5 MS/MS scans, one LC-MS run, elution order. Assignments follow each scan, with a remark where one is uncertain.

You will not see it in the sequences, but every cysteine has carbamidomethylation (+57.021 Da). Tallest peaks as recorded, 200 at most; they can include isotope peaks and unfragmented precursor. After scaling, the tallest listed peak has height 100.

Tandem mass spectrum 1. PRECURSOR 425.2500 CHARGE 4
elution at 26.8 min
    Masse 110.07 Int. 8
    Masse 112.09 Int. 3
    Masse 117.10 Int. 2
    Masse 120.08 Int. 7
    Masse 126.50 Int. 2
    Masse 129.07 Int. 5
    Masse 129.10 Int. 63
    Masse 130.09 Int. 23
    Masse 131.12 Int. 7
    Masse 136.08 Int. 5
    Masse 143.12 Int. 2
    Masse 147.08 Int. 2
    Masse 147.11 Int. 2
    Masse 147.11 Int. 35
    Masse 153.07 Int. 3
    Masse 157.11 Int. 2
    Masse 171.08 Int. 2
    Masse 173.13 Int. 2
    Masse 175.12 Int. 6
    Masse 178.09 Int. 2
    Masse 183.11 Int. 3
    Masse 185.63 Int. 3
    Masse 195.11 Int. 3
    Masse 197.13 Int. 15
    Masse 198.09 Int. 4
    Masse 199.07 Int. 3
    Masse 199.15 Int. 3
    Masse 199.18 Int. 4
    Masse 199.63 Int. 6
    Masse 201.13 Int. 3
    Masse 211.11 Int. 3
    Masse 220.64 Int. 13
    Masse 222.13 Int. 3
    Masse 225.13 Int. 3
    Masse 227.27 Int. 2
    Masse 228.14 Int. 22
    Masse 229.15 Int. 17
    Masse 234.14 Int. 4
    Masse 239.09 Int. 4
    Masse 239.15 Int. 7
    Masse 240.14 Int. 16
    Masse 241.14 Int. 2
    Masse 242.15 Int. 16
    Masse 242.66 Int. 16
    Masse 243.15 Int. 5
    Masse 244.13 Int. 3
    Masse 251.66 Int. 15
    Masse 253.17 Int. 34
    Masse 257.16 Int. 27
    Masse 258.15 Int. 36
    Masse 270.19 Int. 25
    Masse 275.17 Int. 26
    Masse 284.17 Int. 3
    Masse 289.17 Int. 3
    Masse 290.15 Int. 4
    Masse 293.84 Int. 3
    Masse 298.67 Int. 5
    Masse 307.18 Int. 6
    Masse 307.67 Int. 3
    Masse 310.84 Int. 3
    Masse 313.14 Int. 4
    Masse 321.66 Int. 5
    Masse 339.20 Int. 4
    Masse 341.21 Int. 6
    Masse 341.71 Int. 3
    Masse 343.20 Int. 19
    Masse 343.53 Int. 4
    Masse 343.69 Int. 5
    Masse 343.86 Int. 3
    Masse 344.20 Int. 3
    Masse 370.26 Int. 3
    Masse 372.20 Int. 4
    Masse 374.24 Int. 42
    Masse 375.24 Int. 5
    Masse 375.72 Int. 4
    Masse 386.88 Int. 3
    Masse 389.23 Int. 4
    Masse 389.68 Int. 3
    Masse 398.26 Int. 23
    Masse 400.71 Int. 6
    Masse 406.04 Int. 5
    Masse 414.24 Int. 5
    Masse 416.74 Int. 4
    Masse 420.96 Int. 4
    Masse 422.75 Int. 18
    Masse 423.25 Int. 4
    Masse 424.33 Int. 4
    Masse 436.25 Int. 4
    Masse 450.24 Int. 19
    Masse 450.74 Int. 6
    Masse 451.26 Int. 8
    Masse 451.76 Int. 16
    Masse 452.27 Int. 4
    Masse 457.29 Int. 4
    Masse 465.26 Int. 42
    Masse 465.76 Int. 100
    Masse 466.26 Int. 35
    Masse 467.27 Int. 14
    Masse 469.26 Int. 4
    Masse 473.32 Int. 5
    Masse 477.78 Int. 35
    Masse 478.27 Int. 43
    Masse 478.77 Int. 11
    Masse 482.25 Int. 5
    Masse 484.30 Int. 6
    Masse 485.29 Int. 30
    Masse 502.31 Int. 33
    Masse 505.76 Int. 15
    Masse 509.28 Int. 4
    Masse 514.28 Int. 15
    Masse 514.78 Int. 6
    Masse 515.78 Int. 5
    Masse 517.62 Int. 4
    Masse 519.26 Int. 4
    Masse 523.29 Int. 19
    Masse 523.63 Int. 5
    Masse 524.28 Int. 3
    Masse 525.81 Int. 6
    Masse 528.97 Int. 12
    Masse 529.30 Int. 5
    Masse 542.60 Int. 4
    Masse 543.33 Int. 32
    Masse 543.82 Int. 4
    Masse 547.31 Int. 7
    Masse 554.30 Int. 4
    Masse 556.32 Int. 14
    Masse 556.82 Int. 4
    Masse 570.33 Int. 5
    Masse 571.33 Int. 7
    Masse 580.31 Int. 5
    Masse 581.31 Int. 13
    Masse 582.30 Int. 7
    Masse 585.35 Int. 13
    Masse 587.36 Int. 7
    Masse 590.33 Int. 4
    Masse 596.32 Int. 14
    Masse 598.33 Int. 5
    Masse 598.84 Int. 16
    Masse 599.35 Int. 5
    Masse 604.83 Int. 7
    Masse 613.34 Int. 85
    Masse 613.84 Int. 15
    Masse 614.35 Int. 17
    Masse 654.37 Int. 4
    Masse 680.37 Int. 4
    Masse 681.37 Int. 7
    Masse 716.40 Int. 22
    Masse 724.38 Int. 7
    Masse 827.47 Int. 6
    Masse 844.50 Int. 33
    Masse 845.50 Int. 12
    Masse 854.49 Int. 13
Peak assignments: 112.09: Imm-R-NH3, 129.10: y1-H2O, 130.09: y1-NH3, 147.11: y1, 199.15: int(VV), 199.63: b3^2, 228.14: int(VQ), 234.14: b4-H2O^2, 242.15: int(QL), 243.15: b4^2, 253.17: b2-NH3, 257.16: y2-H2O, 258.15: y2-NH3, 270.19: b2, 275.17: y2, 298.67: b5-NH3^2, 307.18: b5^2, 370.26: a3, 374.24: y3, 375.24: y3 13C, 398.26: b3, 414.24: y7-NH3^2, 422.75: y7^2, 423.25: y7^2 13C, 457.29: a4, 467.27: b4-H2O, 473.32: y4, 477.78: y8-H2O^2, 478.27: y8-NH3^2, 478.77: y8-NH3^2 13C, 485.29: b4, 528.97: y13^3, 529.30: y13^3 13C, 543.33: y9^2, 547.31: b9-H2O^2, 556.32: b9^2, 556.82: b9^2 13C, 570.33: y5-NH3, 587.36: y5, 596.32: b5-NH3, 598.84: y10-NH3^2, 599.35: y10-NH3^2 13C, 604.83: b10-NH3^2, 613.34: b5, 614.35: b5 13C, 654.37: b11-NH3^2, 716.40: y6, 827.47: y7-NH3, 844.50: y7, 845.50: y7 13C, 854.49: b7
Top candidate: LRQSQLQKENVVQK
Match confidence: high
PTMs: none | Backbone bonds with an ion: 12 of 13 | Species: Homo sapiens | Neutral mass: 1696.971 Da | Stretches of unproven order: L6-Q7

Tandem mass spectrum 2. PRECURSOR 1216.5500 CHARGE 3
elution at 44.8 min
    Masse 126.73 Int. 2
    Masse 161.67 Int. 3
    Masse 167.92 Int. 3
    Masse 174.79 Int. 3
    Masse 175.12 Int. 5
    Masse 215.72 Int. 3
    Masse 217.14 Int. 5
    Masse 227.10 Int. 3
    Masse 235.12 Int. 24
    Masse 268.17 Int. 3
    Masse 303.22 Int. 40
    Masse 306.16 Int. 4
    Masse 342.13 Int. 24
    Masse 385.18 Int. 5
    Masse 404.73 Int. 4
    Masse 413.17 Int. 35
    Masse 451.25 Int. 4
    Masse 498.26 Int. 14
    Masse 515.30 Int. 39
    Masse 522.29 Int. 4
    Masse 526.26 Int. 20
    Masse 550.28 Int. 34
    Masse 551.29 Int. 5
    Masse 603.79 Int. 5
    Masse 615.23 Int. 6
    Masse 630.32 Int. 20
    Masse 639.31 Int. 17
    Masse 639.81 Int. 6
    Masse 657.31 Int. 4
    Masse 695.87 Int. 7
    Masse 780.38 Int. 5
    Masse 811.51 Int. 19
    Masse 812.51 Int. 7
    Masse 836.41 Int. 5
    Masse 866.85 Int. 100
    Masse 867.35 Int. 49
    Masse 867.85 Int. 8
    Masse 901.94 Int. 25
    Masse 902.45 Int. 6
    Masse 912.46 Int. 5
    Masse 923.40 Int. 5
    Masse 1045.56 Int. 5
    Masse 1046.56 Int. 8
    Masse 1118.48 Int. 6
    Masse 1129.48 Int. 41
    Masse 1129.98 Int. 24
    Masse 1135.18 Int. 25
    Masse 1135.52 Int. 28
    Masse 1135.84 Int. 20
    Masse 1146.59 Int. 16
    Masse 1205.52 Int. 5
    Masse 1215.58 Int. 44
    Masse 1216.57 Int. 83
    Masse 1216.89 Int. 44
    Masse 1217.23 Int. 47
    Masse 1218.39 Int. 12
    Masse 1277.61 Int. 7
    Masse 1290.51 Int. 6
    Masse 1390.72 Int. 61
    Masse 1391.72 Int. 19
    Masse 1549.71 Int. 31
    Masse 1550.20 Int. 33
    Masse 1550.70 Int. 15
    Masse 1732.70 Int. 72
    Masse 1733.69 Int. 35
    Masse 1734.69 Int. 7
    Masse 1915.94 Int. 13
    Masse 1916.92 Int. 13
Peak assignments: 175.12: y1, 217.14: a2, 227.10: int(PE), 235.12: int(PH), 303.22: y2, 306.16: int(PHA), 342.13: int(PED), 413.17: int(PEDA), 498.26: y4-NH3, 515.30: y4, 526.26: int(PEDAI), 550.28: b5, 551.29: b5 13C, 603.79: b11^2, 615.23: int(PEESGD), 630.32: y5, 639.31: b12^2, 639.81: b12^2 13C, 657.31: int(PGVQM[Oxidation]Q), 695.87: b13^2, 866.85: y15^2, 867.35: y15^2 13C, 867.85: y15^2 13C2, 901.94: b17^2, 902.45: b17^2 13C, 923.40: y16^2, 1118.48: y9, 1129.48: y20^2, 1129.98: y20^2 13C, 1135.18: y31^3, 1277.61: b12, 1290.51: y11, 1390.72: b13, 1391.72: b13 13C, 1549.71: y28^2, 1732.70: y15, 1733.69: y15 13C, 1734.69: y15 13C2, 1915.94: b18
Top candidate: MLPHAPGVQM[Oxidation]QAIPEDAIPEESGDEDEDDPDKR
Match confidence: fairly high
PTMs: oxidation on M10 | Backbone bonds with an ion: 13 of 32 | Species: Homo sapiens | Neutral mass: 3646.628 Da | Stretches of unproven order: M1-L2, P3-A5, P6-Q11, P14-A17, P19-S22, G23-D24, E25-D28, P30-D31

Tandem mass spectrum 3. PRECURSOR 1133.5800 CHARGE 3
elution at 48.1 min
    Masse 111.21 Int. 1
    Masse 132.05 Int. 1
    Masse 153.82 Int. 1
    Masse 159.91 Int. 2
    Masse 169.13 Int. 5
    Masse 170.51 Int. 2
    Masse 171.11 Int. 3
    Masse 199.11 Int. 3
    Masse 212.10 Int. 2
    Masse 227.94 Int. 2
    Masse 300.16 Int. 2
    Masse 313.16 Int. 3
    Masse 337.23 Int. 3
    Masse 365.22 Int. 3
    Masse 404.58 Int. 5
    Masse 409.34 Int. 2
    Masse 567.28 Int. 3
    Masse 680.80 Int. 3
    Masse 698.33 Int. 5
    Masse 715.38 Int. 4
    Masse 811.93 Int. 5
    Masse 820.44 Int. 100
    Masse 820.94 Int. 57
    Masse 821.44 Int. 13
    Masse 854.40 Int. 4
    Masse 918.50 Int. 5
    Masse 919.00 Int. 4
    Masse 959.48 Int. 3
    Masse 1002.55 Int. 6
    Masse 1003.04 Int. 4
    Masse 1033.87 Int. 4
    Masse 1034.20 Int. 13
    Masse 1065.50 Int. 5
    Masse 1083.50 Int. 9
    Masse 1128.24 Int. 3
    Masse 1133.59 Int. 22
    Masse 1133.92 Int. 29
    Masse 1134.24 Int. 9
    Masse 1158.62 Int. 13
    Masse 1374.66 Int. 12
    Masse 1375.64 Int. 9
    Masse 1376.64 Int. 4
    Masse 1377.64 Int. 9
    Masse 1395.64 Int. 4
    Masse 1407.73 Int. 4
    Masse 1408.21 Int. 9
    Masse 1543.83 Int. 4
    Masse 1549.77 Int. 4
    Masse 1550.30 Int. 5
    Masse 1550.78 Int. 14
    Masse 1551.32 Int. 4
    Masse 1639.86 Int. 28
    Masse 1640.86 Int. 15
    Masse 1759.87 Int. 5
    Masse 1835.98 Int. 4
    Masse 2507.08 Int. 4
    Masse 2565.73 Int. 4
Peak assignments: 171.11: a2, 199.11: b2, 212.10: int(PN), 300.16: b3, 313.16: int(PNT), 365.22: int(PAPV), 567.28: b6-H2O, 811.93: y15-NH3^2, 820.44: y15^2, 820.94: y15^2 13C, 821.44: y15^2 13C2, 854.40: b9, 918.50: y17^2, 919.00: y17^2 13C, 1002.55: y19^2, 1033.87: y30^3, 1034.20: y30^3 13C, 1065.50: b11-H2O, 1083.50: b11, 1133.59: parent^3, 1133.92: parent^3 13C, 1158.62: y22^2, 1377.64: b14-H2O, 1395.64: b14, 1407.73: y27^2, 1550.30: y30^2, 1639.86: y15, 1640.86: y15 13C, 1759.87: b18, 1835.98: y17
Top candidate: TPTPSTPGDTQPNTPAPVPPAEDGIKIEENSLK
Match confidence: fairly high
PTMs: none | Backbone bonds with an ion: 8 of 32 | Species: Homo sapiens | Neutral mass: 3397.718 Da | Stretches of unproven order: T1-P2, P4-T6, P7-D9, T10-Q11, P12-T14, P15-A16, P17-V18, P19-K33

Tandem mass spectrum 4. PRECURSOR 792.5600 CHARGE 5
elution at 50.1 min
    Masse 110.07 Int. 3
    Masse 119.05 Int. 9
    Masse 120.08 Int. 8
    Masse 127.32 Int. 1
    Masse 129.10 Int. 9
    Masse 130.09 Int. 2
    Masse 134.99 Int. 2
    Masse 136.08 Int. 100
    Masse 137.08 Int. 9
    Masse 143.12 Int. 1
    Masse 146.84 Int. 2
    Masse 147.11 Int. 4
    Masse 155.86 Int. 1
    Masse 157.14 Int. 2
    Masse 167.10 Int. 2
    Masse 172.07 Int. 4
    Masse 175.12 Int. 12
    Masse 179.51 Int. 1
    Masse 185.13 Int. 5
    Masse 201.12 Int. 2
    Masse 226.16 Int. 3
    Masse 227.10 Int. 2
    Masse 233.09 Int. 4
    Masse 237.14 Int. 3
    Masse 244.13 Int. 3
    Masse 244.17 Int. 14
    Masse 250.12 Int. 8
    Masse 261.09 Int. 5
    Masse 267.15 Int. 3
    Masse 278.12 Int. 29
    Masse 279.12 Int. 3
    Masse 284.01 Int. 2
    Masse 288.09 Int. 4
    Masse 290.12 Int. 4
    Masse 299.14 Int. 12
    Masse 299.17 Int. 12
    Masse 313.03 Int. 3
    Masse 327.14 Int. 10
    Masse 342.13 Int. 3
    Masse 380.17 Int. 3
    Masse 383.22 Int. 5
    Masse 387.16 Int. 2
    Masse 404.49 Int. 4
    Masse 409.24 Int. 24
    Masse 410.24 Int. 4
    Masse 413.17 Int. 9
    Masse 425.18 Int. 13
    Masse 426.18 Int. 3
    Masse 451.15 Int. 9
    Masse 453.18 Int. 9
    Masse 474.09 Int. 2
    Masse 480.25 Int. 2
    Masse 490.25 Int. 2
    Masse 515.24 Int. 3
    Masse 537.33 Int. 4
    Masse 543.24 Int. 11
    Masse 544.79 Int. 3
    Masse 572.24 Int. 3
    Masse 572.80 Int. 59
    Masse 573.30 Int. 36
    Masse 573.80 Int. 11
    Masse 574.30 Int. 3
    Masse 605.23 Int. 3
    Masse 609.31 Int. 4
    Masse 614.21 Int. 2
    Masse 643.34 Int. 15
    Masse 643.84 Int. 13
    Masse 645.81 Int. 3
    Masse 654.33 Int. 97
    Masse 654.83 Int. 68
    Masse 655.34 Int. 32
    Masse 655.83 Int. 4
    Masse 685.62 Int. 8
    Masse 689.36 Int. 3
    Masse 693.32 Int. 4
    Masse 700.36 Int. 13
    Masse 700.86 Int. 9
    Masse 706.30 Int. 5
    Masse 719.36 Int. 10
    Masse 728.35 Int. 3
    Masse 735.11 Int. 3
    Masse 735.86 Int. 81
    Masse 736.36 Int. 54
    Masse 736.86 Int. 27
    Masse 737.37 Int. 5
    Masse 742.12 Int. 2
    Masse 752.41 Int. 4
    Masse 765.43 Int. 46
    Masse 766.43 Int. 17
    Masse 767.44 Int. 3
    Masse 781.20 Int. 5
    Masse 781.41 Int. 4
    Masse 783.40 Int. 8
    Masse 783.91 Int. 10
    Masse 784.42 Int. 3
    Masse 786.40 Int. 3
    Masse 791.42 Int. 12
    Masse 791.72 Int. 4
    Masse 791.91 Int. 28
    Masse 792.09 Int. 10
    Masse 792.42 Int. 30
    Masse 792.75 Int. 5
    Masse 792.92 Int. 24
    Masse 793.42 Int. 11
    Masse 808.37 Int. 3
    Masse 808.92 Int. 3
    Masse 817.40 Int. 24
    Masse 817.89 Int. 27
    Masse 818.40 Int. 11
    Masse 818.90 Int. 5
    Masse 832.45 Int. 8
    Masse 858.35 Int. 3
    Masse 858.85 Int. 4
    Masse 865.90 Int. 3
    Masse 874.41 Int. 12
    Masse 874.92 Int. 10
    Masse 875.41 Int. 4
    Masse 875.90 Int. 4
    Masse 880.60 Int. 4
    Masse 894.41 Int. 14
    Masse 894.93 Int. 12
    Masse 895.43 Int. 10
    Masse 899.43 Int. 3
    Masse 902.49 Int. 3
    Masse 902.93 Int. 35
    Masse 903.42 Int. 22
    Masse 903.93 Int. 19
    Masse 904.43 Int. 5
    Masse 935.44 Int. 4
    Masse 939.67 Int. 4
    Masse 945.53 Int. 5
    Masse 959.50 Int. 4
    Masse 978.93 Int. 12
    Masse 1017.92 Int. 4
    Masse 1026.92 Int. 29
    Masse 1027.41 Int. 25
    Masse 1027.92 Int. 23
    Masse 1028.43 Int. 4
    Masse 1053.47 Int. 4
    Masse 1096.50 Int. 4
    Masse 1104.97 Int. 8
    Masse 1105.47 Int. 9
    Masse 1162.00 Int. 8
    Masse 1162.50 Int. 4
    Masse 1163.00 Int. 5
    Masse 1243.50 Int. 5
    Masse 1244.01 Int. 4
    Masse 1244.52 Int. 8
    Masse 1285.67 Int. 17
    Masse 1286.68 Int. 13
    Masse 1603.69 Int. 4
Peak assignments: 110.07: Imm-H, 136.08: Imm-Y, 137.08: Imm-Y 13C, 172.07: int(GN), 175.12: y1, 226.16: int(KP), 250.12: int(NY-CO), 278.12: int(NY), 279.12: int(NY) 13C, 288.09: int(DGD), 299.14: int(YY-CO), 327.14: int(YY), 383.22: y6^2, 409.24: y3, 410.24: y3 13C, 451.15: int(YDGD), 480.25: y8^2, 537.33: y4, 572.80: y10^2, 573.30: y10^2 13C, 573.80: y10^2 13C2, 605.23: b7-NH3, 645.81: y11-NH3^2, 654.33: y11^2, 654.83: y11^2 13C, 655.34: y11^2 13C2, 655.83: y11^2 13C3, 735.86: y12^2, 736.36: y12^2 13C, 736.86: y12^2 13C2, 737.37: y12^2 13C3, 765.43: y6, 766.43: y6 13C, 817.40: y13^2, 865.90: y14-NH3^2, 874.41: y14^2, 874.92: y14^2 13C, 875.41: y14^2 13C2, 894.41: y15-NH3^2, 902.49: y7, 902.93: y15^2, 935.44: b16^2, 959.50: y8
Top candidate: AYSQ[Deamidated]GGGKKKVCYYYDGDIGNYYYGQGHPMKPHR
Match confidence: low
Could also be: AYSQGGGKKKVCYYYDGDIGNYYYGQGHPMKPHR picked at isotope +1 [low]
Species: Homo sapiens | Neutral mass: 3957.764 Da

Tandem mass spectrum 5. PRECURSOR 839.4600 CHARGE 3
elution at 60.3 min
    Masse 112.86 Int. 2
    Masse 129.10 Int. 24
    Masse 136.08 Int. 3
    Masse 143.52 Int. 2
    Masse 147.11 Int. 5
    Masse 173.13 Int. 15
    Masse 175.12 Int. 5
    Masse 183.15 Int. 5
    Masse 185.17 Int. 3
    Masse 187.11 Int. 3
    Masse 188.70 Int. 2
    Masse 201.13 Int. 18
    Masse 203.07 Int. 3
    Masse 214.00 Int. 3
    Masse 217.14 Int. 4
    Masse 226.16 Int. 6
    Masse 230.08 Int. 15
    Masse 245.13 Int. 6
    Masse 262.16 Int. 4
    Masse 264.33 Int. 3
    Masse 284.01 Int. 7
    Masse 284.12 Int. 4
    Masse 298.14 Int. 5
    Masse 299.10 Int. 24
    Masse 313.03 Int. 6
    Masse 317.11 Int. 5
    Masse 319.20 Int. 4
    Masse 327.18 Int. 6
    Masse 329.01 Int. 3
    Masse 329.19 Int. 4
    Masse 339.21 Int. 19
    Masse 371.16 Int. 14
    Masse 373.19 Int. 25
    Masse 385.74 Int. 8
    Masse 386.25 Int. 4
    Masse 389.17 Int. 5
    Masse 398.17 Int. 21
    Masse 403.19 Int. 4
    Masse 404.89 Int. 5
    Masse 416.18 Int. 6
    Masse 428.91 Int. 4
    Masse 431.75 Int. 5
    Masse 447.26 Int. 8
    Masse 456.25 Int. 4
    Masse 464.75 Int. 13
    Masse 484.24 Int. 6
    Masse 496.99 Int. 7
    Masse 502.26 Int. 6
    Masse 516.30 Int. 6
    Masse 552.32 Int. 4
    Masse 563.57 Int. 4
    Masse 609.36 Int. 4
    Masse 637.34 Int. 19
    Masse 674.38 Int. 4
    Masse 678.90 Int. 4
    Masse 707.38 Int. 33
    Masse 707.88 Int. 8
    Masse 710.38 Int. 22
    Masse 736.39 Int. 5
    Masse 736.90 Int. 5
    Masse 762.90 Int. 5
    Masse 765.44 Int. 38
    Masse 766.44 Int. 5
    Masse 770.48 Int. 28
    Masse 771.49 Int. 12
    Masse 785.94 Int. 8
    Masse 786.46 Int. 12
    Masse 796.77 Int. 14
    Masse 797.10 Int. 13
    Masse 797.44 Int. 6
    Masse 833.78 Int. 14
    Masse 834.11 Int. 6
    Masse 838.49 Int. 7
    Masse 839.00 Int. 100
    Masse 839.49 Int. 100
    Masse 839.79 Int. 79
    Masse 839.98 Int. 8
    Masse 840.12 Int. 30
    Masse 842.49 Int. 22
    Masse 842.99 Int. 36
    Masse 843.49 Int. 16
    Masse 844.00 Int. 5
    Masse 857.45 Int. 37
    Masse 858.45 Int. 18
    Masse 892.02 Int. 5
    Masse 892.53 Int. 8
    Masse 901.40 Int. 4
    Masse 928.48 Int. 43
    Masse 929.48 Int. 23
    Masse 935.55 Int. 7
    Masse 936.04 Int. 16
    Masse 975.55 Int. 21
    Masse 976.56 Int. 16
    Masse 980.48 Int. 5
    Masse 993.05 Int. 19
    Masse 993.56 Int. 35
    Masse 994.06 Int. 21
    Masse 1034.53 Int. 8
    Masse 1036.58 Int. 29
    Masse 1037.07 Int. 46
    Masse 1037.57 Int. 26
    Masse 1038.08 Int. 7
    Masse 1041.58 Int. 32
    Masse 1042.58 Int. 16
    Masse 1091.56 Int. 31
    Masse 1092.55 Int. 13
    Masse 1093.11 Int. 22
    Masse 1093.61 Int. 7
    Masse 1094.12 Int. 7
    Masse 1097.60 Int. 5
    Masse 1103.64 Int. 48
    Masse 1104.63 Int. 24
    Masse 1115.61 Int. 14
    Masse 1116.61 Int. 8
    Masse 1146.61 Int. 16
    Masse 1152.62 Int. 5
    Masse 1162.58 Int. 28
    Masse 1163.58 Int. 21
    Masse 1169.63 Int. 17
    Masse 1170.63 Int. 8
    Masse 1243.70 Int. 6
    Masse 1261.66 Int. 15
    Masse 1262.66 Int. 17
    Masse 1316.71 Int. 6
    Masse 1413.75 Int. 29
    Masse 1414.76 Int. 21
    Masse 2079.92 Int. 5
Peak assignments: 175.12: y1, 226.16: b2, 327.18: y5^2, 339.21: int(PLQ), 373.19: int(QPF), 431.75: b8^2, 464.75: y8^2, 516.30: y4, 552.32: b10^2, 637.34: int(PPNQSL), 674.38: b12^2, 707.38: y12^2, 707.88: y12^2 13C, 710.38: y6, 762.90: y13-NH3^2, 765.44: b7, 766.44: b7 13C, 785.94: b14-H2O^2, 796.77: y21^3, 797.10: y21^3 13C, 797.44: y21^3 13C2, 833.78: parent-NH3^3, 834.11: parent-NH3^3 13C, 857.45: y7, 858.45: y7 13C, 928.48: y8, 929.48: y8 13C, 1041.58: y9, 1042.58: y9 13C, 1097.60: y19^2, 1103.64: b10, 1104.63: b10 13C, 1152.62: y10-NH3, 1169.63: y10, 1170.63: y10 13C, 1316.71: y11, 1413.75: y12, 1414.76: y12 13C
Top candidate: KPPNQSLPLQPFQLAFGHQVNR
Match confidence: high
PTMs: none | Backbone bonds with an ion: 15 of 21 | Species: Homo sapiens | Neutral mass: 2515.358 Da | Stretches of unproven order: N4-L7, L9-Q10, Q19-N21

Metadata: The sample comes from Homo sapiens. Protease: trypsin. These are HCD spectra.